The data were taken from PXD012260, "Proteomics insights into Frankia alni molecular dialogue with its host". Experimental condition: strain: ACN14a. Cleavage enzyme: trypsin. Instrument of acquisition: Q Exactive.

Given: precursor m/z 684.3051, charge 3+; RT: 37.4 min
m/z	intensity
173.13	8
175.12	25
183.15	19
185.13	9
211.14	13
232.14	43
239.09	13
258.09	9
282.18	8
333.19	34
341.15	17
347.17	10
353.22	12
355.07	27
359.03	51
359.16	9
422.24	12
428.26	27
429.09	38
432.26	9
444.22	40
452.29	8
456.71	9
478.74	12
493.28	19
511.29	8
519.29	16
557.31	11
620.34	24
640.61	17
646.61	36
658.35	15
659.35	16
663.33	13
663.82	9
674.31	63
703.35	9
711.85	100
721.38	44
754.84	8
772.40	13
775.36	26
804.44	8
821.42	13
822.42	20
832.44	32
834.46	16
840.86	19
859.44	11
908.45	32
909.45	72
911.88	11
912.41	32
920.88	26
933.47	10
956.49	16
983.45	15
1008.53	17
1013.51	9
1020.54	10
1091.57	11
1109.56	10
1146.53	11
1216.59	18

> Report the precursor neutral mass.
Neutral mass = 3 × (m/z − 1.00728) = 2049.893 Da.

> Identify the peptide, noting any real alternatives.
LPC[Carbamidomethyl]GDFSQYAHTPEDGTR (confidence 0.99)

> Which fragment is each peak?
y1 = 175.12, a2 = 183.15, b2 = 211.14, y3 = 333.19, y8^2+ = 456.71, y17^3+ = 646.61, y6 = 674.31, y13^2+ = 754.84, y7 = 775.36, y15^2+ = 840.86, y16-H2O^2+ = 911.88, y8 = 912.41, y16^2+ = 920.88, y9 = 983.45, y10 = 1146.53